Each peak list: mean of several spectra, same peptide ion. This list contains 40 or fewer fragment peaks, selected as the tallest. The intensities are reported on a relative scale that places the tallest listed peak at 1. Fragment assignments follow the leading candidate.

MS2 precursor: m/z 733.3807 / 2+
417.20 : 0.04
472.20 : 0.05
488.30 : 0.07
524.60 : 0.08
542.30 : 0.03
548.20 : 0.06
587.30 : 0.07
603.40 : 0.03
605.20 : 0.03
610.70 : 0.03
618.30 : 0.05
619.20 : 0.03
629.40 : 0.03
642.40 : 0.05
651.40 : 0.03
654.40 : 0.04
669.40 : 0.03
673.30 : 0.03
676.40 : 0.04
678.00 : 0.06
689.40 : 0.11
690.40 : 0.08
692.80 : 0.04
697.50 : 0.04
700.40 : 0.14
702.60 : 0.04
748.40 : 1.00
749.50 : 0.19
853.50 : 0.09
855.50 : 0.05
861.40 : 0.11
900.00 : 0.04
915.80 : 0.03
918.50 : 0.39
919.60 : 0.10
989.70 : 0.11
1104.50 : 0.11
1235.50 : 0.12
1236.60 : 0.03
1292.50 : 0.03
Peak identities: {"y4": 488.30, "b5": 548.20, "b6-18": 587.30, "b6": 605.20, "y11^2+": 618.30, "y5": 651.40, "b7-18": 700.40, "y6": 748.40, "y6 isotope": 749.50, "y7": 861.40, "y8": 918.50, "y8 isotope": 919.60, "y9": 989.70, "y10": 1104.50, "y11": 1235.50, "y11 isotope": 1236.60}
Putative peptide: MVMDAGLPYSILR
P(correct): 0.99
Other possibilities: nothing close
Calculated mass: 1464.7469 Da
From protein: Probable pyridine nucleotide-disulfide oxidoreductase RclA (rclA, P77212)
Position in protein: 408-420
Organism: Escherichia coli
Residues whose order the peaks leave open: M1-V2, S10-R13

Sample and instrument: The sample comes from Escherichia coli. The spectra were recorded with CID fragmentation. Expect fragment mass errors of up to 0.5 m/z.